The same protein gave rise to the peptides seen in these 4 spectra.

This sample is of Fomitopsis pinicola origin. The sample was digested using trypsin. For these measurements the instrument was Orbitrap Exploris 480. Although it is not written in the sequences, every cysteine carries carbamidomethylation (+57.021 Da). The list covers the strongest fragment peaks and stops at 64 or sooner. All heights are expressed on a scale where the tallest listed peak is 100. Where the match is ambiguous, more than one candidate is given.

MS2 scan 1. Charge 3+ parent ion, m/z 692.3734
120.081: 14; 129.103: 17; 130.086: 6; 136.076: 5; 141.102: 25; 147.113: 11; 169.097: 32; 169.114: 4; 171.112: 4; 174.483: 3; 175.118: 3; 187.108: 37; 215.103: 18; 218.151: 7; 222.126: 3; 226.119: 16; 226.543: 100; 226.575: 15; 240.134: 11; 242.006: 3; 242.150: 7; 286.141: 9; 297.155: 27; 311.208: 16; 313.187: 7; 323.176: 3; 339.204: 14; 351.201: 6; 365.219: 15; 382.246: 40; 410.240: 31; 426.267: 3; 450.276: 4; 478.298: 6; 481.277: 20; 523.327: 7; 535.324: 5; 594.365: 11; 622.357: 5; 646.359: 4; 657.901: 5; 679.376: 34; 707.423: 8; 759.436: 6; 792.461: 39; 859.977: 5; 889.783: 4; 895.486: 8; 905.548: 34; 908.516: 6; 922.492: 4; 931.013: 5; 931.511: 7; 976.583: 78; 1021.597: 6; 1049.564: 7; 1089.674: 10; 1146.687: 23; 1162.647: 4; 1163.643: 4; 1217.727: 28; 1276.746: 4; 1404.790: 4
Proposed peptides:
1) DVAAADKELLDNLEKVGFK 0.99
Interpreted peaks:
  120.081 immonium F
  129.103 y1-H2O
  130.086 y1-NH3
  147.113 y1
  187.108 a2
  215.103 b2
  286.141 b3
  351.201 y3
  450.276 y4
  707.423 y6
  859.977 y15²⁺
  895.486 y16²⁺
  922.492 y17-NH3²⁺
  931.013 y17²⁺
  931.511 y17²⁺+i
  1049.564 y9
  1162.647 y10
  1163.643 y10+i
  1404.790 y12

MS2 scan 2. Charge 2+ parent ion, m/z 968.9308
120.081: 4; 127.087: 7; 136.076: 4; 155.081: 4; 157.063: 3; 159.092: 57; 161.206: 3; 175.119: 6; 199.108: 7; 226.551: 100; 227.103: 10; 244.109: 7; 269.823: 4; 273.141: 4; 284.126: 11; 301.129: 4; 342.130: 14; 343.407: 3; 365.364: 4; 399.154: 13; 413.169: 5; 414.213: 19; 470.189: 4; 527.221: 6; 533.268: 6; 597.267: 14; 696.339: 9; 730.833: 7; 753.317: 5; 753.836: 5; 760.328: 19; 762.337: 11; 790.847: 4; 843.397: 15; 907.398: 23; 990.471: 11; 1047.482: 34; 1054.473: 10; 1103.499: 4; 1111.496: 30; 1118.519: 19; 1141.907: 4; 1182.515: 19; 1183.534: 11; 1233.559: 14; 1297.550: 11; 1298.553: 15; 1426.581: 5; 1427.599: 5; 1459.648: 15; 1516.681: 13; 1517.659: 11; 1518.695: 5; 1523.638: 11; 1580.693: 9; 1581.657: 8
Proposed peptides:
1) LGWGPEDAGFFYSSM(ox)TR 0.99
Interpreted peaks:
  120.081 immonium F
  136.076 immonium Y
  159.092 immonium W
  175.119 y1
  284.126 int GPE
  301.129 int GWG
  342.130 int PED
  399.154 int GPED
  413.169 int PEDA
  414.213 b4
  470.189 int PEDAG
  533.268 y5-CH4SO
  597.267 y5
  753.317 y13-H2O²⁺
  760.328 y6
  762.337 y13²⁺
  790.847 y14²⁺
  843.397 y7-CH4SO
  907.398 y7
  990.471 y8-CH4SO
  1054.473 y8
  1111.496 y9
  1182.515 y10
  1233.559 y11-CH4SO
  1297.550 y11
  1298.553 y11+i
  1426.581 y12
  1427.599 b13
  1459.648 y13-CH4SO
  1516.681 y14-CH4SO
  1523.638 y13
  1580.693 y14

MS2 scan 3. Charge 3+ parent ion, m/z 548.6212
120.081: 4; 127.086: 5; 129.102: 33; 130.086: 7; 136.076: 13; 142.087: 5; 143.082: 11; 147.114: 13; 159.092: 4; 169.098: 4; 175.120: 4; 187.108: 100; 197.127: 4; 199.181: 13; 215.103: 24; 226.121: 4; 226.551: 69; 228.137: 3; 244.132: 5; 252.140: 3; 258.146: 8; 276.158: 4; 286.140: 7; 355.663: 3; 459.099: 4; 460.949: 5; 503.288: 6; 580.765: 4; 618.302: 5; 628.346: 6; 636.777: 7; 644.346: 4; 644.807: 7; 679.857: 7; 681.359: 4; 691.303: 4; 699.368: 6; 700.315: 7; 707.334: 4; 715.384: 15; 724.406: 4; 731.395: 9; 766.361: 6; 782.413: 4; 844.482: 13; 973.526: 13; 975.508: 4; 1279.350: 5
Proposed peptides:
1) DVAAADKELLDNLEK 0.99
Interpreted peaks:
  129.102 y1-H2O
  130.086 y1-NH3
  143.082 int AA
  147.114 y1
  187.108 a2
  215.103 b2
  228.137 int NL
  244.132 int DK
  252.140 y4²⁺
  258.146 a3
  276.158 y2
  286.140 b3
  503.288 y4
  618.302 y5
  644.346 y11²⁺
  679.857 y12²⁺
  715.384 y13²⁺
  731.395 y6
  844.482 y7
  973.526 y8

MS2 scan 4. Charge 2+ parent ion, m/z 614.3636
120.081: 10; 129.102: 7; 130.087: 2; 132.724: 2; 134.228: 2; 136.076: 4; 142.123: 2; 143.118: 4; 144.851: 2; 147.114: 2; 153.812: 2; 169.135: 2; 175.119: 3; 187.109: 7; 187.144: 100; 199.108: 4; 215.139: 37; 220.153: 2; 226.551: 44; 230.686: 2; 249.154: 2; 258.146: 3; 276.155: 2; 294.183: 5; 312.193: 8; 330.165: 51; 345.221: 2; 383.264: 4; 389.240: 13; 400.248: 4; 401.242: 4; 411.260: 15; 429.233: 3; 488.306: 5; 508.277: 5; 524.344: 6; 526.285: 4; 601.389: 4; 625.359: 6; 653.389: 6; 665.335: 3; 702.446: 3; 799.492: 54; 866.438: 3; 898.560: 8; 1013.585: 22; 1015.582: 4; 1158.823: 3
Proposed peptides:
1) TLDVPTLVLEK 0.99
Interpreted peaks:
  129.102 y1-H2O
  130.087 y1-NH3
  147.114 y1
  187.144 a2
  199.108 int PT
  215.139 b2
  258.146 y2-H2O
  276.155 y2
  294.183 int PTL-H2O
  312.193 int PTL
  330.165 b3
  389.240 y3
  400.248 y7²⁺
  401.242 a4
  411.260 int VPTL
  429.233 b4
  488.306 y4
  508.277 b5-H2O
  524.344 int PTLVL
  526.285 b5
  601.389 y5
  653.389 int PTLVLE
  702.446 y6
  799.492 y7
  898.560 y8
  1013.585 y9

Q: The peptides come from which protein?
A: FAD/NAD-binding domain-containing protein (FOMPIDRAFT_161661, S8FBB3, Fomitopsis schrenkii).

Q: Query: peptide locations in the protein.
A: TLDVPTLVLEK (230-240), DVAAADKELLDNLEK (458-472), DVAAADKELLDNLEKVGFK (458-476), LGWGPEDAGFFYSSMTR (477-493).

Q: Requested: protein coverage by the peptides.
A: Coverage 8% (47/625 residues).